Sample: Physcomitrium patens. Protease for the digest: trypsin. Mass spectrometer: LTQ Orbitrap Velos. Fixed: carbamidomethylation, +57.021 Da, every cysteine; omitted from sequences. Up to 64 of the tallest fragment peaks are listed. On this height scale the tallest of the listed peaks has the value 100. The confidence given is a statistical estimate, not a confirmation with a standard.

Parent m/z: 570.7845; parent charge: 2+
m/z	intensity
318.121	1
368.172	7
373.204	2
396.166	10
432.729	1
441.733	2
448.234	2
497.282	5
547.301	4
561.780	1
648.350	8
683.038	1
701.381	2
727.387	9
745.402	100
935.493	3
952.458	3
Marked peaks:
318.121,y2-NH3
368.172,a3
373.204,y6++
396.166,b3
432.729,y7-H2O++
441.733,y7++
448.234,y3
547.301,y4
561.780,precursor-H2O++
648.350,y5
727.387,y6-H2O
745.402,y6
What it could be:
1. (-17.03)-QFHPTVICR [almost certain]
Modifications: cyclisation to pyroglutamate on the N-terminus | Molecular formula: C51H77N15O13S | Theoretical neutral mass: 1139.5546 Da | Precursor error: -0.1 ppm | Explained intensity: 91% | Residues the ladder does not order: Q1-F2, I7-R9